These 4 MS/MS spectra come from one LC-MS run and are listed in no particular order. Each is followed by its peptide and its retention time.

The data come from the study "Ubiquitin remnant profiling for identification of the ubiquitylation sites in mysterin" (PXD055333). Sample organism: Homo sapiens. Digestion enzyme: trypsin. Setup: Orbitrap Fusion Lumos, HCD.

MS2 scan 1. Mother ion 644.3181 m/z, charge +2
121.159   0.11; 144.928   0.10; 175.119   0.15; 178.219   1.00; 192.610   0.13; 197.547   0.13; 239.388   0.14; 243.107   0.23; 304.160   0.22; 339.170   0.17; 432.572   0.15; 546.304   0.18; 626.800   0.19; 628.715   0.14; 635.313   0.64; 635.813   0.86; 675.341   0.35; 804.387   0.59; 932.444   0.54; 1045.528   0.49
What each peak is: 175.119 -> y(1); 304.160 -> y(2); 546.304 -> y(3); 675.341 -> y(4); 804.387 -> y(5); 932.444 -> y(6); 1045.528 -> y(7); 243.107 -> b(2); 339.170 -> b(3)-NH3; 635.313 -> precursor-H2O++; 635.813 -> precursor-NH3++
Top candidate: QNLQEEK[GG]ER
Certainty: 99%
Retention time: 31.5 min

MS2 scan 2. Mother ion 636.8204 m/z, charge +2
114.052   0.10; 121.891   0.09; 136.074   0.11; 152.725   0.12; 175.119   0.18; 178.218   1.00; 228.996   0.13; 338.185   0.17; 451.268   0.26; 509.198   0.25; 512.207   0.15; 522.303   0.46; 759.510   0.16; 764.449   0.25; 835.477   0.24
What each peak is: 175.119 -> y(1); 338.185 -> y(2); 451.268 -> y(3); 522.303 -> y(4); 764.449 -> y(5); 835.477 -> y(6); 509.198 -> b(5); 136.074 -> Imm-Y
Top candidate: [Gln->pyro-Glu]-QPDNAK[GG]ALYR
Certainty: 99%
Retention time: 50.5 min

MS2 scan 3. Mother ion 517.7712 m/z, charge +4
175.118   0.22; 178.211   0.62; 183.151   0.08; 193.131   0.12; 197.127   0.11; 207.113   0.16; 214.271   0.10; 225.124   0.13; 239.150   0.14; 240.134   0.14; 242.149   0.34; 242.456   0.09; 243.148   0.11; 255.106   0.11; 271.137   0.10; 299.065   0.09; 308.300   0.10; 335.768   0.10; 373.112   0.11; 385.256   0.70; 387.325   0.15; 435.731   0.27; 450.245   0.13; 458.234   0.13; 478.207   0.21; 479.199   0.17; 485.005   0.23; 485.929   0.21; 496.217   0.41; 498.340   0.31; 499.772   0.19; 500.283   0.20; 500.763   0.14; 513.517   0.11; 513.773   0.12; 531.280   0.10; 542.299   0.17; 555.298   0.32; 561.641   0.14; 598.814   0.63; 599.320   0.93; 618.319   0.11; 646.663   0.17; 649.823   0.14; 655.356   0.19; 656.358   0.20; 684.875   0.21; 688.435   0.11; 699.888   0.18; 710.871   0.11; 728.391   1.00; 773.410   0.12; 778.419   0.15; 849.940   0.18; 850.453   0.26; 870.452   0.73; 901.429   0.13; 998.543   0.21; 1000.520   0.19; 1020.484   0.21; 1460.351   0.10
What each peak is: 175.118 -> y(1); 385.256 -> y(3); 193.131 -> y(3)++; 498.340 -> y(4); 870.452 -> y(7); 435.731 -> y(7)++; 998.543 -> y(8); 499.772 -> y(8)++; 684.875 -> y(10)++; 728.391 -> y(11)++; 485.929 -> y(11)+++; 849.940 -> y(14)++; 599.320 -> y(15)+++; 555.298 -> y(9)-NH3++; 255.106 -> b(3)-H2O; 496.217 -> b(6)-H2O; 513.517 -> precursor-NH3++++; 458.234 -> internal-SK[GG]Q
Top candidate: QGSPGSVSK[GG]QKPC[Carbamidomethyl]DLPLR
Certainty: 98%
Retention time: 46.4 min

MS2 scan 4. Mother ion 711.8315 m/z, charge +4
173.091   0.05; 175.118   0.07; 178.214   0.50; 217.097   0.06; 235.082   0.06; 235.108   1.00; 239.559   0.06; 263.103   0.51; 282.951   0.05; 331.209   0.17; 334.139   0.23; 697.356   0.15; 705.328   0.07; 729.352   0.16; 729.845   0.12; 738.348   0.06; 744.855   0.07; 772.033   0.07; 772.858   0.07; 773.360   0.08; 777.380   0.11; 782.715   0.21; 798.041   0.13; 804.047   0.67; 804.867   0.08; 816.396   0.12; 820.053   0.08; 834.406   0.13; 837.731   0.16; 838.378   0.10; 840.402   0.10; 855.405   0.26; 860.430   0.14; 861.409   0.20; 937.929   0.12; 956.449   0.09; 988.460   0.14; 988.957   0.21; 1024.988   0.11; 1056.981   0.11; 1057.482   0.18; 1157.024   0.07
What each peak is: 175.118 -> y(1); 331.209 -> y(3); 729.352 -> y(12)++; 772.858 -> y(13)++; 937.929 -> y(16)++; 988.460 -> y(17)++; 1056.981 -> y(18)++; 1157.024 -> y(20)++; 804.047 -> y(21)+++; 837.731 -> y(22)+++; 861.409 -> y(23)+++; 263.103 -> b(2); 334.139 -> b(3); 1057.482 -> b(10); 860.430 -> y(8)-CH4SO; 697.356 -> y(12)-CH4SO++; 956.449 -> y(17)-CH4SO++; 1024.988 -> y(18)-CH4SO++; 235.108 -> a(2); 173.091 -> internal-AT; 773.360 -> y(13)++ isotope; 988.957 -> y(17)++ isotope
Top candidate: DFATPSLHTSDQSPGK[GG]HM[Oxidation]VTMDGVR
Certainty: 85%
Also possible: DFATPSLHTSDQSPGK[GG]HMVTM[Oxidation]DGVR 10%
Retention time: 58.0 min